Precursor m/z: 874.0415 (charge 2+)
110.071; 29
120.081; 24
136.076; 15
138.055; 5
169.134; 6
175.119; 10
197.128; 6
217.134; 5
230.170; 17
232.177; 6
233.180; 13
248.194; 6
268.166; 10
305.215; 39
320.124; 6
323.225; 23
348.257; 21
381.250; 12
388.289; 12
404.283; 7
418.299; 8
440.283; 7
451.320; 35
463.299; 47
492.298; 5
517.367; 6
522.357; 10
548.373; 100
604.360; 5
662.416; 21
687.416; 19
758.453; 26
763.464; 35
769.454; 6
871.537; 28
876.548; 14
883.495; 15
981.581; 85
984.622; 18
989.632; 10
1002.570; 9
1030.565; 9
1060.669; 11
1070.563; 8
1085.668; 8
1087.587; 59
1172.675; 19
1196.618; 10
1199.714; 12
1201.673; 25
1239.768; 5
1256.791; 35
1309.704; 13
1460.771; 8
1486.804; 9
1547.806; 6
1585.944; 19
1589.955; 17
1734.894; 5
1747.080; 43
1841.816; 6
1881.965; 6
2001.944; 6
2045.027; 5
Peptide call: [TMTpro]-WPVALITNPK[TMTpro]
Reliability: 99%
Other candidates: none close
Modified residues: a TMTpro tag on the N-terminus and a TMTpro tag on K10
Error: -0.3 ppm
Cleavages seen: 8 of 9
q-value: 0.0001
Neutral mass: 1746.068 Da
Residues whose order the peaks leave open: P2-V3
Fragment matches: 268.166 [PVA internal], 305.215 [whole tag], 381.250 [PVAL internal], 451.320 [y1], 463.299 [a1], 548.373 [y2], 662.416 [y3], 687.416 [b3], 758.453 [b4], 763.464 [y4], 871.537 [b5], 876.548 [y5], 984.622 [b6], 989.632 [y6], 1060.669 [y7], 1085.668 [b7], 1199.714 [b8], 1239.768 [y9-NH3], 1256.791 [y9], 1747.080 [prec]

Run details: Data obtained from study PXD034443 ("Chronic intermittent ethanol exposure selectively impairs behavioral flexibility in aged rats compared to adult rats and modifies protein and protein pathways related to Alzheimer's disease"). Sample from Rattus norvegicus. The sample: material: hippocampus; time: aged (70 weeks old at start); tmt mix: ethanol gavage and water gavage rats; fraction: 3. Proteins were digested with trypsin. Spectra were acquired on Q Exactive HF.